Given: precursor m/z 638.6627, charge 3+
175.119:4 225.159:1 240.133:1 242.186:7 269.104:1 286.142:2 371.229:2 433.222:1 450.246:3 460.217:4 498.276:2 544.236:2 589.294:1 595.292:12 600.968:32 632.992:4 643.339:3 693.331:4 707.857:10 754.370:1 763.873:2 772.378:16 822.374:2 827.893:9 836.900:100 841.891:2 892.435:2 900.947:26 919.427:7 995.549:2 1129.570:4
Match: IKEEERPLPENEFQR
Estimated confidence: 99%
Chemical formula: C83H132N24O28; Calculated monoisotopic mass: 1912.9643 Da; Intensity explained: 92%; From protein: Potassium voltage-gated channel subfamily A member 2 (Kcna2, P63141); Position in protein: 133-147; Measured neutral mass: 1912.966 Da; Peptide ends: one end was not made by the enzyme; Residues the ladder does not order: P7-L8, N11-E12, F13-Q14
Annotated peaks:
175.119 4 y(1)
225.159 1 b(2)-17
240.133 1 n/a
242.186 7 b(2)
269.104 1 n/a
286.142 2 n/a
371.229 2 b(3)
433.222 1 y(3)-17
450.246 3 y(3)
460.217 4 y(7)^2+
498.276 2 b(8)^2+
544.236 2 internal EEER
589.294 1 n/a
595.292 12 n/a
600.968 32 y(14)^3+
632.992 4 prec-17^3+
643.339 3 y(10)^2+
693.331 4 y(5)
707.857 10 y(11)^2+
754.370 1 n/a
763.873 2 n/a
772.378 16 y(12)^2+
822.374 2 y(6)
827.893 9 y(13)-18^2+
836.900 100 y(13)^2+
841.891 2 n/a
892.435 2 y(14)-17^2+
900.947 26 y(14)^2+
919.427 7 y(7)
995.549 2 b(8)
1129.570 4 y(9)

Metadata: Source species: Mus musculus. Sample details: material: brain. Digestion: trypsin. The instrument used was Q Exactive.